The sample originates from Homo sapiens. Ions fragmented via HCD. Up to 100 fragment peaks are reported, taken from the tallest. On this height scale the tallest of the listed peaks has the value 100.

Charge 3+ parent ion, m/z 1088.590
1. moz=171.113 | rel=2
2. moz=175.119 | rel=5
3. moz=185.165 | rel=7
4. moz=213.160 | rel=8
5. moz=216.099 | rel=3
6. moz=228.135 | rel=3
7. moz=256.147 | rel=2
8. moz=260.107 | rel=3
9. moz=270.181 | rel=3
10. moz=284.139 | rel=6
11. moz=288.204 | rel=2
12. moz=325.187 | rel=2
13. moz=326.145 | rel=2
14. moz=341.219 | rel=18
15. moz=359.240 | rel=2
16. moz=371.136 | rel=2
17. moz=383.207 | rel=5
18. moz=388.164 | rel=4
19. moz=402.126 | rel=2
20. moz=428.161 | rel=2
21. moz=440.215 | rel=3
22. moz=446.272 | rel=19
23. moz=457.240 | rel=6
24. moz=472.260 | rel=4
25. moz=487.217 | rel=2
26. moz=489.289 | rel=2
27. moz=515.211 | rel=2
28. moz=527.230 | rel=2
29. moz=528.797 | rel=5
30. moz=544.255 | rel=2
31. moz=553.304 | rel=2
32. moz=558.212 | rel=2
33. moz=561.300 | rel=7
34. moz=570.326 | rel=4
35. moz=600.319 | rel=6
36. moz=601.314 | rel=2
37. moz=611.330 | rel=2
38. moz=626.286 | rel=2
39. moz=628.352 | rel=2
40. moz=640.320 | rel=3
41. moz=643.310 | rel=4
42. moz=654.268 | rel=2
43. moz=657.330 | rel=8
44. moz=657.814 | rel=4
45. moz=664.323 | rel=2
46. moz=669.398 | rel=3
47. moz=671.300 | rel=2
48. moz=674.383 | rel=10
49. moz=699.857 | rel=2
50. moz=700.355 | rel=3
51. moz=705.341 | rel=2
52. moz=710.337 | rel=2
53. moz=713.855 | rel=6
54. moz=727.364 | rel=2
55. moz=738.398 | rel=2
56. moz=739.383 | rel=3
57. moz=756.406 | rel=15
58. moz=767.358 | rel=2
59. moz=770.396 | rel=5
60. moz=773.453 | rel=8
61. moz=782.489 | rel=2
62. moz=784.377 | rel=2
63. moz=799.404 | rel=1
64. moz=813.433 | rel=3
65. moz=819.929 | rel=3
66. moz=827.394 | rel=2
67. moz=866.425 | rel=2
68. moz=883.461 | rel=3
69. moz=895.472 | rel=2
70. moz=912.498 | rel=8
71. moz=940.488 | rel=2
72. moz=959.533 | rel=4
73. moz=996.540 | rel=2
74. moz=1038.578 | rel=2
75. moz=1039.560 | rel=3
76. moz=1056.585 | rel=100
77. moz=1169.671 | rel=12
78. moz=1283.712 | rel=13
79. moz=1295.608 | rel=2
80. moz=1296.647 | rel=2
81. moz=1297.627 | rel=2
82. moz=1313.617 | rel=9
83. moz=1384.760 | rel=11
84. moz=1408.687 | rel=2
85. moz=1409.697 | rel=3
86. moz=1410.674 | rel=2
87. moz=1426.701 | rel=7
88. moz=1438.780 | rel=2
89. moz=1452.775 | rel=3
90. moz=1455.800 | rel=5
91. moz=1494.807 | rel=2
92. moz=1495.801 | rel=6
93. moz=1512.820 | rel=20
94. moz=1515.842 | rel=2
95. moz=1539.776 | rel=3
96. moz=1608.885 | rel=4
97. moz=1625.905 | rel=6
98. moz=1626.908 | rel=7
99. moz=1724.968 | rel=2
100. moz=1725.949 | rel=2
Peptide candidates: {"LVQMQGVGVDNDGILVLGATNIPWVLDSAIR": "99%"}
Chemical formula: C145H239N39O44S
Protein: Vacuolar protein sorting-associated protein 4B (VPS4B, O75351)
Residues: 259-289
Protein's organism: Homo sapiens
Measured neutral mass: 3262.748 Da
Peak labels:
y9 1056.585
y14 1512.820
y4 446.272
b3 341.219
b7 756.406
y11 1283.712
y10 1169.671
y12 1384.760
y6 674.383
b13 1313.617
y7 773.453
b9 912.498
b2 213.160
a2 185.165
b14 1426.701
y5 561.300
y15 iso1 1626.908
PW internal 284.139
y15 1625.905
b5 600.319
y14-NH3 1495.801
y1 175.119
y13 1455.800
y9 2+ 528.797
PWV internal 383.207
b4 472.260
y8 959.533
QMQ internal 388.164
y15-NH3 1608.885
b7-NH3 739.383
b15 1539.776
TN internal 216.099
y9-NH3 1039.560
b14-H2O iso1 1409.697
b8 813.433
QM internal 260.107
VLG internal 270.181
VQ internal 228.135
y14-H2O 1494.807
PW-CO internal 256.147
NIP internal 325.187
y2 288.204
DNDG internal 402.126
b13-H2O 1295.608
b9-NH3 895.472
y13-NH3 1438.780
y3 359.240
b14-H2O 1408.687
y9-H2O 1038.578
y16 1724.968
GI internal 171.113
b7-H2O 738.398